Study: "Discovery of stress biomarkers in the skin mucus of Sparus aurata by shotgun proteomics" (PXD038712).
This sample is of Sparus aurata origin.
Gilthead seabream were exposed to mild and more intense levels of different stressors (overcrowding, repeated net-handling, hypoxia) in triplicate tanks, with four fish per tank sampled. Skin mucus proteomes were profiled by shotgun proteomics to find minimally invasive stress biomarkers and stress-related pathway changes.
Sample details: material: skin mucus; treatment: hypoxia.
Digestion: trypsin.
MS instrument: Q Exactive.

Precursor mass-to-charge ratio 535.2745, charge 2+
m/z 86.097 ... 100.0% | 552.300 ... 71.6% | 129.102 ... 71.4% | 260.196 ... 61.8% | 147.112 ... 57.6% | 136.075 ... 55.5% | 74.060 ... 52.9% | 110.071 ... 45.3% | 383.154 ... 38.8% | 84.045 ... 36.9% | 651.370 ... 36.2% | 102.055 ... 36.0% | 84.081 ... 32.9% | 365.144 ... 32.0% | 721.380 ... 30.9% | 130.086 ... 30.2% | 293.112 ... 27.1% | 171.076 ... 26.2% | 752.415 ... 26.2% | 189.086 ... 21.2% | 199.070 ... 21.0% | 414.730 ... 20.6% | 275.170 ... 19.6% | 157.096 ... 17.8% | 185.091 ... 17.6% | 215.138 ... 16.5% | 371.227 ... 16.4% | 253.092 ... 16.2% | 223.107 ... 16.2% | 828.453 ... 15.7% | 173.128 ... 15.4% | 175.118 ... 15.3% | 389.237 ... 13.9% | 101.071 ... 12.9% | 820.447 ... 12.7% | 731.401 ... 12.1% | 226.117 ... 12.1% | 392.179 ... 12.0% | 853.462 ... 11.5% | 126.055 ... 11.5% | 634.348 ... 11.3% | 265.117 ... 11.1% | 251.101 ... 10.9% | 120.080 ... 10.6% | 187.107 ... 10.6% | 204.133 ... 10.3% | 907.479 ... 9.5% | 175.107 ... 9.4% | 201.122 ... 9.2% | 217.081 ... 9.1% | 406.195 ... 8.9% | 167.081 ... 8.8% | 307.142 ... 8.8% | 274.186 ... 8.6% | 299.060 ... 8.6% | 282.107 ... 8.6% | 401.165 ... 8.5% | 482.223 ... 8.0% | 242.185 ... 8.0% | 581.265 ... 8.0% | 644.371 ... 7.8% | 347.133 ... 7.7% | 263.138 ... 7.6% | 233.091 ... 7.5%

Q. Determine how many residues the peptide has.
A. 9 amino acid residues.

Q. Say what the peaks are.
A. 74.060 T immonium | 84.045 E-H2O immonium | 84.081 K-NH3 immonium | 86.097 L/I immonium | 102.055 a1 | 129.102 y1-H2O | 130.086 y1-NH3 | 136.075 Y immonium | 147.112 y1 | 173.128 int(TV-CO) | 189.086 a2 | 199.070 b2-H2O | 201.122 int(TV) | 217.081 b2 | 242.185 y2-H2O | 260.196 y2 | 263.138 int(VY) | 265.117 int(YE-CO) | 293.112 int(YE) | 371.227 y3-H2O | 389.237 y3 | 392.179 int(VYE) | 401.165 b4-H2O | 406.195 int(YEL) | 552.300 y4 | 634.348 y5-NH3 | 651.370 y5 | 752.415 y6 | 853.462 y7

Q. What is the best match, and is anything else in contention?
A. ESTTVYELK
Conf.: secure, 99%
Could also be: -

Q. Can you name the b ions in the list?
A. b2.